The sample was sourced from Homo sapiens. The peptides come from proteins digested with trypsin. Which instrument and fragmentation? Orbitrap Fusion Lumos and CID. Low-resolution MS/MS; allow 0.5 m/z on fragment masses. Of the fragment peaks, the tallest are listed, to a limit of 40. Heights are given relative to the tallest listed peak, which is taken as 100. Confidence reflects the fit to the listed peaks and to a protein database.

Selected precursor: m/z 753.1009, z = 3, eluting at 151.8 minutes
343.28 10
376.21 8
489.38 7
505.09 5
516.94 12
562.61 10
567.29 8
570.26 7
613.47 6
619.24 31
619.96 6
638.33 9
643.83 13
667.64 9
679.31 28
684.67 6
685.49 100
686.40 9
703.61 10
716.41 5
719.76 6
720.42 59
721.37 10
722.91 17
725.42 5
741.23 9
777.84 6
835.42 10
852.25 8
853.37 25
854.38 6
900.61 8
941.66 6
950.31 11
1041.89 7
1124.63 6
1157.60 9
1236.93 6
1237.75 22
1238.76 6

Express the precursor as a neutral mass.
Mass (neutral) 2256.281 Da, computed as (m/z − 1.00728) × 3.

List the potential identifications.
[TMT6plex]-EITFPPGSVEASQPVLK[TMT6plex] (99%)

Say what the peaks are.
y4+	685.49
b4+	720.42
b11++	679.31
b12++	722.91
b10++ or y10++	643.83
y16++	950.31
b4+ iso1	721.37
b14++	835.42
y4++	343.28
b9+	1157.60
y4+ iso1	686.40
y1+	376.21
y6+	900.61
y2+	489.38
b13-H2O++	777.84

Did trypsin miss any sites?
No missed cleavages.

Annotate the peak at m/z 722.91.
The m/z 722.91 peak is b12++, meaning the first 12 residues (EITFPPGSVEAS), charge 2+.